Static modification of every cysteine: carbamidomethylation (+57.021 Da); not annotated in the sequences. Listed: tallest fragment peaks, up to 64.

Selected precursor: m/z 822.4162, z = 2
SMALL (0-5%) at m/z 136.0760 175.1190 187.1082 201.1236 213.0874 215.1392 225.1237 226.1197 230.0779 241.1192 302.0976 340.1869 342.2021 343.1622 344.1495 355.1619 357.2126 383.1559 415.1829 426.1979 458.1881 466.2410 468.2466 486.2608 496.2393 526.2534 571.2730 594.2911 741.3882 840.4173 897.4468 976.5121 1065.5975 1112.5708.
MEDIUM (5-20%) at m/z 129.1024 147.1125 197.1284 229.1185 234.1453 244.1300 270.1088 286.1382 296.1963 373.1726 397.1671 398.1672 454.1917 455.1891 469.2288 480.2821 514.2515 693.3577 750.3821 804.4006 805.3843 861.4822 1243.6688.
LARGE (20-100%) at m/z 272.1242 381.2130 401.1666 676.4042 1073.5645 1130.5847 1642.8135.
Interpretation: GDVELGPDGQPVVFSK
Confidence: 0.99
Chemical formula: C73H114N18O25
Calculated mass: 1642.8203 Da
Error: -1.5 ppm
Matched intensity: 62%
Bonds covered: 11 of 15
Protein match: Nucleolar protein 58 (BJF96_g482, A0A2J8EIN3)
Position in protein: 587-602
Precursor neutral mass: 1642.818 Da
Residues the ladder does not order: G1-V3, G9-Q10, P11-V12
What each peak is: y1-H2O = 129.1024, y1 = 147.1125, internal-PV = 197.1284, internal-VE-CO = 201.1236, internal-PD = 213.0874, internal-QP = 226.1197, internal-VE = 229.1185, y2 = 234.1453, a3 = 244.1300, internal-GPD = 270.1088, b3 = 272.1242, internal-PVV = 296.1963, internal-VEL = 342.2021, a4 = 373.1726, y3 = 381.2130, b4-H2O = 383.1559, internal-PDGQ = 398.1672, b4 = 401.1666, y4 = 480.2821, b5-H2O = 496.2393, b5 = 514.2515, b6 = 571.2730, internal-PDGQPV = 594.2911, y6 = 676.4042, y8 = 861.4822, y9 = 976.5121, y10 = 1073.5645, y11-H2O = 1112.5708, y11 = 1130.5847, y12 = 1243.6688

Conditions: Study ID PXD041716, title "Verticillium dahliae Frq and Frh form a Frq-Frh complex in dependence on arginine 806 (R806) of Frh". Sample source (organism): Verticillium dahliae JR2. Experimental condition: strain: JR2; material: mycelium; medium: simulated xylem medium; time: 2 days; extract: GFP pull-down eluate. Digestion was done with trypsin. Mass spectrometer used: Q Exactive HF. Fragment m/z values are singly charged equivalents where a charge could be assigned, and as recorded otherwise.